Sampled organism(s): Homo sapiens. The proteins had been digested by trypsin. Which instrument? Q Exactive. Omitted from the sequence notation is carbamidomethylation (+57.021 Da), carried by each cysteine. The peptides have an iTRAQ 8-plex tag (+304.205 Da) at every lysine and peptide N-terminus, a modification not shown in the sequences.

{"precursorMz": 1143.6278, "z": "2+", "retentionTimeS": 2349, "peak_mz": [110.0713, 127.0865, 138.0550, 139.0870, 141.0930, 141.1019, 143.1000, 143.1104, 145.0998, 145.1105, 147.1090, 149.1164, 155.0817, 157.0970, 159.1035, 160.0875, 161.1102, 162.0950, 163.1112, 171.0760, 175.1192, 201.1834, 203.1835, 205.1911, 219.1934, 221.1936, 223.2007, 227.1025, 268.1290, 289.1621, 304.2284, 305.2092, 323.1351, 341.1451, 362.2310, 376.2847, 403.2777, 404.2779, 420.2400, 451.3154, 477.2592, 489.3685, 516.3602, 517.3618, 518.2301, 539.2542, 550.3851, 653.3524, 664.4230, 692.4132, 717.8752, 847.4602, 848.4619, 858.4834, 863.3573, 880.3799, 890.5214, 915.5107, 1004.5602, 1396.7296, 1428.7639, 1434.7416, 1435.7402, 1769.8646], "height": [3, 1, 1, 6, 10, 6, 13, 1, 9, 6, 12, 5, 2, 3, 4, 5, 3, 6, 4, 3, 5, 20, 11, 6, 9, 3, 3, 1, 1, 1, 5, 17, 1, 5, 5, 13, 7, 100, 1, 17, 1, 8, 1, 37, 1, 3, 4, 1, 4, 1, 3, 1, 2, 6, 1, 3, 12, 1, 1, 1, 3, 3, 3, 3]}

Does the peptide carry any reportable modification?
The answer is no.

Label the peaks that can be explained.
ion	m/z
int GP-CO	127.0865
int GP	155.0817
int PE	227.1025
cleaved tag	305.2092
int NPE-H2O	323.1351
int NPE	341.1451
a1	376.2847
b1	404.2779
y1	451.3154
a2	489.3685
b2	517.3618
y2	550.3851
y3	664.4230
b5	858.4834
y5	890.5214
b6	915.5107
y6	1004.5602
b11	1396.7296
y11	1428.7639

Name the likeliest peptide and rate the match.
* VIPEDGPAAQNPENVK (confident)

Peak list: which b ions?
b1, b2, b5, b6 and b11.

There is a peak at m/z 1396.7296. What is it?
That peak, m/z 1396.7296, is b11: the first 11 residues (VIPEDGPAAQN), charge 1+.

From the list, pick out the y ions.
y1, y2, y3, y5, y6 and y11.